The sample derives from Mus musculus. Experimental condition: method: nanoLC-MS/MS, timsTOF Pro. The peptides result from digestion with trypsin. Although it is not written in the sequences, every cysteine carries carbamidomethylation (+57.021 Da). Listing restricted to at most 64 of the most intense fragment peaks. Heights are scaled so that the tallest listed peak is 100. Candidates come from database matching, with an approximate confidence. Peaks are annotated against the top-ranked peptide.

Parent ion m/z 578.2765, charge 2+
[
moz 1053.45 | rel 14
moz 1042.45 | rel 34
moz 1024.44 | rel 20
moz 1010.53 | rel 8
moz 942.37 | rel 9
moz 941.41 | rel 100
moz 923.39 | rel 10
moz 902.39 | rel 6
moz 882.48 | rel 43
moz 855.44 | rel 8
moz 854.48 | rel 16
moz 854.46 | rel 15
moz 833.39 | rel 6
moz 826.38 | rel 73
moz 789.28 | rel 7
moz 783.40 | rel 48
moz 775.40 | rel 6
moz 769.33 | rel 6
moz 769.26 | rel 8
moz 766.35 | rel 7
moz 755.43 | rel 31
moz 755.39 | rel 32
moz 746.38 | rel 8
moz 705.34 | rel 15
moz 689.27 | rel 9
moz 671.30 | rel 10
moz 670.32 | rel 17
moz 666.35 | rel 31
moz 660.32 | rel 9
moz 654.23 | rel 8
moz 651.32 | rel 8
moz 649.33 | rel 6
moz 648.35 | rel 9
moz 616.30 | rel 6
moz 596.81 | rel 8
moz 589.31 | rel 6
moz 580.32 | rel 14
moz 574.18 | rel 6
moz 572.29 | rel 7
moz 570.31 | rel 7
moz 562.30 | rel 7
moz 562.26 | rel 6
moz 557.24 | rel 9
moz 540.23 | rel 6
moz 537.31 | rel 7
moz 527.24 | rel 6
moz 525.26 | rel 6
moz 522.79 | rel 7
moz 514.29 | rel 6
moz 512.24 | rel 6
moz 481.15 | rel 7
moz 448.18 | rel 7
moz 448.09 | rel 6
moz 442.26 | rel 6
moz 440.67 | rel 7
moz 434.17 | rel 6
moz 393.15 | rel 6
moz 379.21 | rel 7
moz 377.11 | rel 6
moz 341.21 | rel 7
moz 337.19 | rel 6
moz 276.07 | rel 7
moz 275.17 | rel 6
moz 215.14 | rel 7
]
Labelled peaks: y5 666.35, y6 826.38, y7 941.41, y8 1042.45, b2 215.14, y4-NH3 562.30, y5-H2O 648.35, y5-NH3 649.33, y7-H2O 923.39, y8-H2O 1024.44
Candidates, best first:
1) ITDCSQYLR (very high)
Error: -0.5 ppm
Matched intensity: 35%
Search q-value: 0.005
Taxon: Mus musculus
Precursor neutral mass: 1154.538 Da